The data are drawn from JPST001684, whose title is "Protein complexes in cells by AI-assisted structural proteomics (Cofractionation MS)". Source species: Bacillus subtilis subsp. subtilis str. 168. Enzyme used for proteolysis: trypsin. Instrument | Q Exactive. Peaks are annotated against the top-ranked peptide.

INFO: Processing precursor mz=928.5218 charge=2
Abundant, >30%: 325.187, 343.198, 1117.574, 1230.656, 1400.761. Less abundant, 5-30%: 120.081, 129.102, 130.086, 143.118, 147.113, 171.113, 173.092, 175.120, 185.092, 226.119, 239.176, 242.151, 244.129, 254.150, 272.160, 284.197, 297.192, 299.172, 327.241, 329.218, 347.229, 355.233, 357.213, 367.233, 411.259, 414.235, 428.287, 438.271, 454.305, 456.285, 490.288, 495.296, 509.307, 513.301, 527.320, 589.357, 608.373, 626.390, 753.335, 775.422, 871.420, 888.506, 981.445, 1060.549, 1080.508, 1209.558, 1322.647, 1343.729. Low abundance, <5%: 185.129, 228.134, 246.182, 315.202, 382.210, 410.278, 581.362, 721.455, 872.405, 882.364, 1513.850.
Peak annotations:
| m/z | ion |
|---|---|
| 129.102 | y1-H2O |
| 130.086 | y1-NH3 |
| 143.118 | a2 |
| 147.113 | y1 |
| 171.113 | b2 |
| 173.092 | int AT |
| 185.129 | int AI |
| 226.119 | int ATA-H2O |
| 228.134 | int LGG |
| 242.151 | int AIG |
| 244.129 | int ATA |
| 246.182 | y2 |
| 254.150 | b3-H2O |
| 272.160 | b3 |
| 284.197 | int IGL |
| 315.202 | a4 |
| 325.187 | b4-H2O |
| 329.218 | y3-H2O |
| 343.198 | b4 |
| 347.229 | y3 |
| 355.233 | int AIGL |
| 357.213 | int ATAI |
| 428.287 | a5 |
| 438.271 | b5-H2O |
| 456.285 | b5 |
| 490.288 | y4 |
| 495.296 | b6-H2O |
| 513.301 | b6 |
| 589.357 | y5 |
| 608.373 | b7-H2O |
| 626.390 | b7 |
| 721.455 | b8-H2O |
| 775.422 | y7 |
| 888.506 | y8 |
| 1060.549 | y10 |
| 1117.574 | y11 |
| 1230.656 | y12 |
| 1343.729 | y13 |
| 1400.761 | y14 |
| 1513.850 | y15 |
Putative peptide: VATAIGLLGGDIGEVE(me)TVK
Confidence in the match: 0.90
Close rivals: nothing close
Modified residues: methylation on E16; Chemical formula: C82H142N20O28; Calculated monoisotopic mass: 1855.0302 Da; Mass error: -0.6 ppm; Intensity explained: 82%; Bonds covered: 15 of 18; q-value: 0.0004; Protein's organism: Bacillus subtilis; Neutral mass: 1855.029 Da; Residues whose order the peaks leave open: V1-A2, G10-D11, G13-E14